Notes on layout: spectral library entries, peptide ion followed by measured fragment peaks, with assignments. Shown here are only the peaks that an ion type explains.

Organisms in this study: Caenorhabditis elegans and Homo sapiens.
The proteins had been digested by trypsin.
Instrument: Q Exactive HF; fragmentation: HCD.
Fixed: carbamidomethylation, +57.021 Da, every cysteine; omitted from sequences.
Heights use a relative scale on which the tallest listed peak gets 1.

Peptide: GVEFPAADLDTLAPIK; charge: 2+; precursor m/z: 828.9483
<pre>
120.081	0.21 "Imm-F"
129.102	0.68 "a2"
141.103	0.11 "int PA-CO"
147.113	0.13 "y1"
157.097	1.00 "b2"
169.097	0.20 "int PA"
183.150	0.11 "int PI-CO"
211.145	0.07 "int PI"
240.135	0.09 "int PAA"
245.128	0.05 "int FP"
249.123	0.13 "int EF-CO"
258.145	0.05 "a3"
277.118	0.05 "int EF"
286.140	0.67 "b3"
355.161	0.23 "int PAAD"
357.250	0.38 "y3"
428.287	0.21 "y4"
468.243	0.05 "int PAADL"
541.374	0.05 "y5"
583.273	0.13 "int PAADLD"
612.847	0.22 "y12²⁺"
642.419	0.11 "y6"
757.450	0.08 "y7"
870.530	0.10 "y8"
985.559	0.13 "y9"
1056.596	0.17 "y10"
1127.632	0.16 "y11"
1224.685	0.58 "y12"
1371.745	0.05 "y13"
</pre>
Certainty: 99%

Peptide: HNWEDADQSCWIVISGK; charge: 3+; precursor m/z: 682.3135
<pre>
147.113	0.40 "y1"
159.076	0.12 "int DA-CO"
159.091	0.69 "Imm-W"
173.129	0.10 "int IS-CO"
185.165	0.15 "int IV-CO"
187.071	0.15 "int DA"
201.124	0.14 "int IS"
204.134	0.38 "y2"
213.159	0.14 "int IV"
244.093	0.16 "int DQ"
248.070	0.10 "int SC"
252.109	0.43 "b2"
272.176	0.12 "int WI-CO"
291.166	1.00 "y3"
300.169	0.14 "int WI"
319.122	0.11 "int CW-CO"
347.117	0.11 "int CW"
399.242	0.10 "int WIV"
404.250	0.57 "y4"
438.188	0.19 "b3"
460.203	0.13 "int CWI"
503.319	0.52 "y5"
567.231	0.24 "b4"
616.403	0.35 "y6"
753.294	0.28 "b6"
802.484	0.28 "y7"
868.323	0.34 "b7"
962.517	0.15 "y8"
1049.547	0.13 "y9"
1243.447	0.10 "b10"
</pre>
Certainty: 99%